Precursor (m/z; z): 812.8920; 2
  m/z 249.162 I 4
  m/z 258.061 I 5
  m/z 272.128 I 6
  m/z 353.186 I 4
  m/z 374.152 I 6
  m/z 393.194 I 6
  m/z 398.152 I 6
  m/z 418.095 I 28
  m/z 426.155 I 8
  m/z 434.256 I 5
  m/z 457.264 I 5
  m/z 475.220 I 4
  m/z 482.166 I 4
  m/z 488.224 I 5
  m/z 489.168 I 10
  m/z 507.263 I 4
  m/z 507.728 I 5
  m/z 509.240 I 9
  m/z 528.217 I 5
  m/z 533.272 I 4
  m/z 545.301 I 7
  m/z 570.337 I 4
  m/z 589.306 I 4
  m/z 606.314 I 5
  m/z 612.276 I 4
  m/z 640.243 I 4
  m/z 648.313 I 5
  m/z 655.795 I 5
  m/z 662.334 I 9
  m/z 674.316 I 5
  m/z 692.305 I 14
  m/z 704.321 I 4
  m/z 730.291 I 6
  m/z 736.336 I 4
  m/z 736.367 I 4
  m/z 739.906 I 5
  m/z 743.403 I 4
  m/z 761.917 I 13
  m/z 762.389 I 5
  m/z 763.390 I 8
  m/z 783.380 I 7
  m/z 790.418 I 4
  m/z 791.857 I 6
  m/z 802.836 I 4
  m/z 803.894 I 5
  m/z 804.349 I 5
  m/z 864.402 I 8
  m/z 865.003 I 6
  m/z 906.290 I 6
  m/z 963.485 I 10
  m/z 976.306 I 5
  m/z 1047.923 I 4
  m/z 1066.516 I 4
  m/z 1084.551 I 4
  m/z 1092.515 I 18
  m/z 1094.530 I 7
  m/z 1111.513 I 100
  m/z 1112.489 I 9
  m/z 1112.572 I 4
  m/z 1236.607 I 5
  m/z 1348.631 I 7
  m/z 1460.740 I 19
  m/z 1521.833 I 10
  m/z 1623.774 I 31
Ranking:
#1 YLGGAAEVTAMNENGK | fairly high, 90%
Modifications: none
Molecular formula: C68H109N19O25S
Monoisotopic mass: 1623.7563 Da
Share of listed intensity explained: 15%
Ion assignments: 249.162 [a2], 533.272 [b6], 662.334 [b7], 692.305 [y6], 803.894 [p-H2O^2+], 864.402 [y8], 963.485 [y9], 1092.515 [y10], 1348.631 [y14]

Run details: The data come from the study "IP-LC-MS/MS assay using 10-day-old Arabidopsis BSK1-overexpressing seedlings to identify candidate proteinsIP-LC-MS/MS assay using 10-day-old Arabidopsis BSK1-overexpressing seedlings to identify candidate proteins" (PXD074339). Sample: Arabidopsis thaliana. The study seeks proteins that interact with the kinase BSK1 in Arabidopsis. Conditions of this sample: material: seedlings; time: 10 days; extract: anti-GFP immunoprecipitation. The proteins were cleaved with trypsin. For these measurements the instrument was timsTOF Pro and fragmentation was done by CID.